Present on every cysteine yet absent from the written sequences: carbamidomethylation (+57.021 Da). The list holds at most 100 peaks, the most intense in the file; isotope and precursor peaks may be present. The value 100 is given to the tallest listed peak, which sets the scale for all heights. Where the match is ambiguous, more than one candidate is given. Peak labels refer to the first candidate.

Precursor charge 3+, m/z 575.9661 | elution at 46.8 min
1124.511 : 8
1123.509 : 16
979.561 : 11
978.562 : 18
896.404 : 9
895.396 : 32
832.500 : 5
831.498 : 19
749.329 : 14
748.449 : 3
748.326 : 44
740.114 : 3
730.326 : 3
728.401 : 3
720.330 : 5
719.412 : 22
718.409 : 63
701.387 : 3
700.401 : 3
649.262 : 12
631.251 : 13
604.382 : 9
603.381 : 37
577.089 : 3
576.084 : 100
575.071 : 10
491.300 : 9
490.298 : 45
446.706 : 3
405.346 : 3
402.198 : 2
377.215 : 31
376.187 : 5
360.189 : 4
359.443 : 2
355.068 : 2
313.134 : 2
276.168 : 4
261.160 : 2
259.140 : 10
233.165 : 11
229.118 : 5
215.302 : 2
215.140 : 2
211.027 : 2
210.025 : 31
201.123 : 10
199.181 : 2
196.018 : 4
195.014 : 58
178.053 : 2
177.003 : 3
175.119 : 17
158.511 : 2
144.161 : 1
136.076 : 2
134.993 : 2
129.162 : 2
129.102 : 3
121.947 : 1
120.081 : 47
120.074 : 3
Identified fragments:
- 120.081: imm(F)
- 175.119: y1
- 201.123: ID-CO internal
- 215.140: LT internal
- 229.118: ID internal
- 233.165: FI-CO internal
- 259.140: y2-NH3
- 261.160: FI internal
- 276.168: y2
- 360.189: y3-NH3
- 376.187: FID internal
- 377.215: y3
- 402.198: b4
- 490.298: y4
- 491.300: y4 isotope
- 603.381: y5
- 604.382: y5 isotope
- 631.251: b6-H2O
- 649.262: b6
- 700.401: y6-H2O
- 701.387: y6-NH3
- 718.409: y6
- 719.412: y6 isotope
- 720.330: a7
- 730.326: b7-H2O
- 748.326: b7
- 749.329: b7 isotope
- 831.498: y7
- 832.500: y7 isotope
- 895.396: b8
- 896.404: b8 isotope
- 978.562: y8
- 979.561: y8 isotope
- 1123.509: b10
- 1124.511: b10 isotope
Sequences that fit: {"KGTDCSVFIDILTTR": "99%"}
Modified residues: only the fixed ones; Molecular formula: C74H124N20O25S; Mass error: -0.1 ppm; Share of listed intensity explained: 68%; Bond coverage: 10 of 14; Order taken from the database: K1-D4, C5-S6

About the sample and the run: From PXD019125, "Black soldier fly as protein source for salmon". The sample was sourced from Salmo salar. Digest: trypsin. Acquisition: HCD on Q Exactive.